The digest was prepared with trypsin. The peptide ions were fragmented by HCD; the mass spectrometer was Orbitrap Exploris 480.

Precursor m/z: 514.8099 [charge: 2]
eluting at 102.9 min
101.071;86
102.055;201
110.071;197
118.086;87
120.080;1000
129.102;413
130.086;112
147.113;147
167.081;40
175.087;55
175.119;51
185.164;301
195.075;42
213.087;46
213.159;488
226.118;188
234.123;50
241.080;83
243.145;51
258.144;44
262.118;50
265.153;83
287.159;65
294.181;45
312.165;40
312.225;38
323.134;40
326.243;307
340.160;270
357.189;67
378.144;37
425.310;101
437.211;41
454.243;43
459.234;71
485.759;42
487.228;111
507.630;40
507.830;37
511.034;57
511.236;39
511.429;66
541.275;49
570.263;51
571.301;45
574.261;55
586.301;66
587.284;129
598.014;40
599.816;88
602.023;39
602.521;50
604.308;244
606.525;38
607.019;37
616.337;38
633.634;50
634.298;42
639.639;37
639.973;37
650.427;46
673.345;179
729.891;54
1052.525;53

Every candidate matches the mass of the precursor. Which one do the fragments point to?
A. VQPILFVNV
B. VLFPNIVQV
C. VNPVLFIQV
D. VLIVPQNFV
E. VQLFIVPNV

D, VLIVPQNFV.

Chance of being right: 0.99
Assignments: {"118.086": "y1", "265.153": "y2", "604.308": "y5", "213.159": "b2", "326.243": "b3", "425.310": "b4", "650.427": "b6", "587.284": "y5-NH3", "185.164": "a2", "226.118": "internal PQ", "234.123": "internal NF-CO", "262.118": "internal NF", "340.160": "internal PQN", "487.228": "internal PQNF", "101.071": "Q immonium", "120.080": "F immonium"}